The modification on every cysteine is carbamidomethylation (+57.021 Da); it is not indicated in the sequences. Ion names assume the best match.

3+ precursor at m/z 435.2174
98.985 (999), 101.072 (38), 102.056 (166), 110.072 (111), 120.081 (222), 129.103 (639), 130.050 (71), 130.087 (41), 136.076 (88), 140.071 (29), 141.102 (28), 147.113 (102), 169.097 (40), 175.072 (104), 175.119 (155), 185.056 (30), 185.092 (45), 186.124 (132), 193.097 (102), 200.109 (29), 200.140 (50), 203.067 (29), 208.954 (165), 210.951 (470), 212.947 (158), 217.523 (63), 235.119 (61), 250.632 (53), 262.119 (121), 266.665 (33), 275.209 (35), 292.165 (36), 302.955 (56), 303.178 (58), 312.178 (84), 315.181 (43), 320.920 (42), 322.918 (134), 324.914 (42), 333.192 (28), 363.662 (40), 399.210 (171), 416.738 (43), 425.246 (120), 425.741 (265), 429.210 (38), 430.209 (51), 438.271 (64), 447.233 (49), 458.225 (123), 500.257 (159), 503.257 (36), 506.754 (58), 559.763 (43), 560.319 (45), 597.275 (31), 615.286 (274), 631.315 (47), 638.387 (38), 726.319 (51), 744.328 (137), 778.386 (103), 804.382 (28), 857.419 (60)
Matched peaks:
175.119	y1 +R
312.178	y2 +H
399.210	y3 +S
200.109	y3(2+)
500.257	y4 +T
250.632	y4(2+)
615.286	y5 +D
744.328	y6 +E
857.419	y7 +L
429.210	y7(2+)
559.763	y9(2+) +FN
186.124	b2 +GK
333.192	b3 +F
447.233	b4 +N
560.319	b5 +L
804.382	b7 +ED
597.275	y5-18
726.319	y6-18
363.662	y6-18(2+)
169.097	b2-17
315.181	b3-18
430.209	b4-17
102.056	immonium E
110.072	immonium H
120.081	immonium F
Top hit: GKFNLEDTSHR
Reliability: 99%
Modifications: none | Calculated monoisotopic mass: 1302.6317 Da | Intensity explained: 32% | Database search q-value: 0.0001 | Order not fixed by the main ion series: G1-K2

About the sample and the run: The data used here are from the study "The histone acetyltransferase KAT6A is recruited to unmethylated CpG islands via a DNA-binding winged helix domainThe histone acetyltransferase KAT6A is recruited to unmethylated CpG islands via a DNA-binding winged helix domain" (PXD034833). Taxonomy: Homo sapiens. Digested with trypsin. How were the spectra acquired? On Q Exactive HF, using HCD.